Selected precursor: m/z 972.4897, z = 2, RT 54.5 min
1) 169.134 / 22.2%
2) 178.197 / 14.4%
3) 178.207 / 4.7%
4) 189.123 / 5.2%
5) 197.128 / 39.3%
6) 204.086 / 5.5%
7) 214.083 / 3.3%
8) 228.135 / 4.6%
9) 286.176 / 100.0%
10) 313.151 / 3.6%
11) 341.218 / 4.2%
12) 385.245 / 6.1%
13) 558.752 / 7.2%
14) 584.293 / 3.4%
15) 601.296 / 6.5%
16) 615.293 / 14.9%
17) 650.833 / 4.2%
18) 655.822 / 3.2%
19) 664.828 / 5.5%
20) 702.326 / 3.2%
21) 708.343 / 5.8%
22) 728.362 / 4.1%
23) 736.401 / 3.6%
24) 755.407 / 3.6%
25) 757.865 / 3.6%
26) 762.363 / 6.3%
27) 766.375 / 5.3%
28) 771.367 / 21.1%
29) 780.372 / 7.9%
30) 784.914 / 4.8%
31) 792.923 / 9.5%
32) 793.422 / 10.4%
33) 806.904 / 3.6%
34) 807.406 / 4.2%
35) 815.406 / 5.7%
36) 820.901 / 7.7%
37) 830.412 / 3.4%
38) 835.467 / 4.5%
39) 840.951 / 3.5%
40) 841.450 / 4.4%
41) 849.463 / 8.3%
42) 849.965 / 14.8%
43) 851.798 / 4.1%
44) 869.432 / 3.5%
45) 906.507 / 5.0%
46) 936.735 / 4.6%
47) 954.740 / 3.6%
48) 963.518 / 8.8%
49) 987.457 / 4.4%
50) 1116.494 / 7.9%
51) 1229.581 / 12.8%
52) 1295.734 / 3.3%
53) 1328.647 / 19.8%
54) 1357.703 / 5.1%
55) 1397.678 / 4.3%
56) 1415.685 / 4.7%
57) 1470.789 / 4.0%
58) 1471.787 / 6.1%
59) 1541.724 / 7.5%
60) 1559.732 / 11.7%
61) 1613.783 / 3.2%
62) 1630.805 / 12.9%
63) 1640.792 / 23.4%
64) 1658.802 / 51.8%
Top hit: (+42.01)-SKGYHSLGDEIVSGSVPVA (confident)
Error: +0.6 ppm | Matched intensity: 68% | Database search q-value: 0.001 | Neutral mass: 1942.965 Da | Residues whose order the peaks leave open: S1-H5, G8-D9, G14-S15, V18-A19
Interpreted peaks: 189.12 = y2, 286.18 = y3, 385.25 = y4, 615.29 = b5, 702.33 = b6, 815.41 = b7, 987.46 = b9, 1116.49 = b10, 558.75 = b10^2, 1229.58 = b11, 1328.65 = b12, 664.83 = b12^2, 1415.69 = b13, 708.34 = b13^2, 1559.73 = b15, 780.37 = b15^2, 1658.80 = b16, 655.82 = b12-H2O^2, 1397.68 = b13-H2O, 1541.72 = b15-H2O, 771.37 = b15-H2O^2, 1640.79 = b16-H2O, 820.90 = b16-H2O^2, 869.43 = b17-H2O^2, 1630.81 = a16, 169.13 = int VP-CO, 197.13 = int VP

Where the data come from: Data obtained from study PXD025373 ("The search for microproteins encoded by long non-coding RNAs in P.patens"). The biological material was derived from Physcomitrium patens. Conditions of this sample: material: gametophore; extract: endogenous peptides. Undigested sample; no protease applied. Instrument: Q Exactive HF (fragmentation by HCD).